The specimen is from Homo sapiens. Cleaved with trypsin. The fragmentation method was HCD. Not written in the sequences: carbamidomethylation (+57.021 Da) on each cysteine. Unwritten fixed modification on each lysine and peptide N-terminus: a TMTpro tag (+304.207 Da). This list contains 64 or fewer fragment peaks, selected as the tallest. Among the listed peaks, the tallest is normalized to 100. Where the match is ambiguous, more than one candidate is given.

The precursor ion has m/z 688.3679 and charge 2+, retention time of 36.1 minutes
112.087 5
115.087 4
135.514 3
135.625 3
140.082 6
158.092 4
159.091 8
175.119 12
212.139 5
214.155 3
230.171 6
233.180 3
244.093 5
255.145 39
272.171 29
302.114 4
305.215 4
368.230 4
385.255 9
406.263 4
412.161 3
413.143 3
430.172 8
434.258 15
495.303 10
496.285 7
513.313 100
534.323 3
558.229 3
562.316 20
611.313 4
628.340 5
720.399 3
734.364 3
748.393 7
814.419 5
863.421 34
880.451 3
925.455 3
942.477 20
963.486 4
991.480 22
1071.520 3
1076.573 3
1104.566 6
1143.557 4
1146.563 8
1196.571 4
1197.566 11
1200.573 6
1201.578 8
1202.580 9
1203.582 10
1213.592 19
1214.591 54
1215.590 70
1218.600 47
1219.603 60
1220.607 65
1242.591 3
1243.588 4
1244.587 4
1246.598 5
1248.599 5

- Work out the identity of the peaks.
  m/z 112.09: imm(R-NH3)
m/z 158.09: y1-NH3
m/z 159.09: imm(W)
m/z 175.12: y1
m/z 244.09: int. DQ
m/z 255.15: y2-NH3
m/z 272.17: y2
m/z 302.11: int. WD
m/z 305.22: whole tag
m/z 368.23: y3-NH3
m/z 385.26: y3
m/z 406.26: a1
m/z 430.17: int. QWD
m/z 434.26: b1
m/z 495.30: y4-H2O
m/z 496.29: y4-NH3
m/z 513.31: y4
m/z 534.32: a2
m/z 558.23: int. QWDQ
m/z 562.32: b2
m/z 611.31: y5-NH3
m/z 628.34: y5
m/z 720.40: a3
m/z 748.39: b3
m/z 814.42: y6
m/z 863.42: b4
m/z 925.46: y7-NH3
m/z 942.48: y7
m/z 963.49: a5
m/z 991.48: b5
m/z 1076.57: a6
m/z 1104.57: b6

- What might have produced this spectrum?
  EQWDQLPR, confident, 99%

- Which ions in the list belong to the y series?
  y1, y2, y3, y4, y5, y6 and y7.